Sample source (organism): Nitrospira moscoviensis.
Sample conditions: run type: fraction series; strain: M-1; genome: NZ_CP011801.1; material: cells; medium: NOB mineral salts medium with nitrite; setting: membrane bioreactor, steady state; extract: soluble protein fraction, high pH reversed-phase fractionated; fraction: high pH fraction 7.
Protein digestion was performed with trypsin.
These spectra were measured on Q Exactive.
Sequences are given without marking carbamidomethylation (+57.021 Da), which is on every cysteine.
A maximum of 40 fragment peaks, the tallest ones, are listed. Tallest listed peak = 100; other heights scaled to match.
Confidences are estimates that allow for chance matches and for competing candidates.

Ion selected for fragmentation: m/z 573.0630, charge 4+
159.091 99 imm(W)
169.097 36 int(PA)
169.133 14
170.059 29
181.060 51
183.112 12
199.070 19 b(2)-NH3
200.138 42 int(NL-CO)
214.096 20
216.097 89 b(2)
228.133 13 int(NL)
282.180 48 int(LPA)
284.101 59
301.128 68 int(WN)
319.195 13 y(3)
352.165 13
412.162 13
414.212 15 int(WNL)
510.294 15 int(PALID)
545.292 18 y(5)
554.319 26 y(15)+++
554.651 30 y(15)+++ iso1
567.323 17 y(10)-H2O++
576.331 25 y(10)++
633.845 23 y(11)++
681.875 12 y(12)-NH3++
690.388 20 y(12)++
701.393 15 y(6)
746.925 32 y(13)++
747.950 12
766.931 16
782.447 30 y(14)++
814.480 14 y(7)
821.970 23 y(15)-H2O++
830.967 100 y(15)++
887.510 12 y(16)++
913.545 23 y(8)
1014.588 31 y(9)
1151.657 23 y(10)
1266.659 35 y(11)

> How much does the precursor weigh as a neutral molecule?
Evaluating 4 × (m/z − 1.00728) gives 2288.223 Da.

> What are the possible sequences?
SQWNLPALIDHTVLRPEATK [confident]

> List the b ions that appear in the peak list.
b2.

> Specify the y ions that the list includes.
y3, y5, y6, y7, y8, y9, y10, y11, y12, y13, y14, y15 and y16.

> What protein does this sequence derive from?
Deoxyribose-phosphate aldolase (deoC, A0A0K2GE71), residues 2 to 21.

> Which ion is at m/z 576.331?
The signal at m/z 576.331 corresponds to y(10)++, namely the last 10 residues (HTVLRPEATK), charge 2+.